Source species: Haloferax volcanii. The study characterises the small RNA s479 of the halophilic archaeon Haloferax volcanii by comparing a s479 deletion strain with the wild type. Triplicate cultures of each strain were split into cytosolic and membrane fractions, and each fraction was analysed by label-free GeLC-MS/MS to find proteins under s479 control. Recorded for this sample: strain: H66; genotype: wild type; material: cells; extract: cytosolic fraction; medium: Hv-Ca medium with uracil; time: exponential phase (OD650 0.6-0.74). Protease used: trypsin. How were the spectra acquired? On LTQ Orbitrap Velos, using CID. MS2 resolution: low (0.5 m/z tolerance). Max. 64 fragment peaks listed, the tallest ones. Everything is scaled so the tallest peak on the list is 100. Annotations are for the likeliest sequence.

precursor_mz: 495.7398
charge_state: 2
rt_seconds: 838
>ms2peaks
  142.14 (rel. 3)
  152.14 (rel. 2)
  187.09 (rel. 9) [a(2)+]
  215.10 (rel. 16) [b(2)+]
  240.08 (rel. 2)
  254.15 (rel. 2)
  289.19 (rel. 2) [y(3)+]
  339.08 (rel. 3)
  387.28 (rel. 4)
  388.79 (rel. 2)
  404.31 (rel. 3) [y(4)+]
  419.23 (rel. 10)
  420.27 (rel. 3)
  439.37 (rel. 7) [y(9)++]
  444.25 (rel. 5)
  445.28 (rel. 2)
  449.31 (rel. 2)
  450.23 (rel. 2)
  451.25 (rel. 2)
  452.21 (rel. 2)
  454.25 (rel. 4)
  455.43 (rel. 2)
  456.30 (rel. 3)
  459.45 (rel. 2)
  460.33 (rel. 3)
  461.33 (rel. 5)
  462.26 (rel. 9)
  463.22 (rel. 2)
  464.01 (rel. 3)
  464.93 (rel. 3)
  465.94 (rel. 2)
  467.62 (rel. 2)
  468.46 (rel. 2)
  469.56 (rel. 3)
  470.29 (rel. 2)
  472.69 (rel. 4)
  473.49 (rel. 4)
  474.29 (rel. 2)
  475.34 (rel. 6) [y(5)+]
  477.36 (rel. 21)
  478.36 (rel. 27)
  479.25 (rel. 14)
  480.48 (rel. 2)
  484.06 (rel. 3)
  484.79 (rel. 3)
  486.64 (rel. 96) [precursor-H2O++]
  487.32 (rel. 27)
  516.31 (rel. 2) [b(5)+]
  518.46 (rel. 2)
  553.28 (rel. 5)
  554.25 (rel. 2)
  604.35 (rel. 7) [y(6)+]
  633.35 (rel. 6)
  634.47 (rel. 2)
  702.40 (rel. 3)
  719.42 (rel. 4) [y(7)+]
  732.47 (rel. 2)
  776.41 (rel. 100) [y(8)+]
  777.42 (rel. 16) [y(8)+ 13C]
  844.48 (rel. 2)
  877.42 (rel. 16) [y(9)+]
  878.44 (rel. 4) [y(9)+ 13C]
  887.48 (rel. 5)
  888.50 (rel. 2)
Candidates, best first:
* LTGDEADAAK [0.99]
Elemental formula: C40H67N11O18
Theoretical neutral mass: 989.4666 Da
Share of listed intensity explained: 56%
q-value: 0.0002
Protein's organism: Haloferax volcanii
Observed mass: 989.465 Da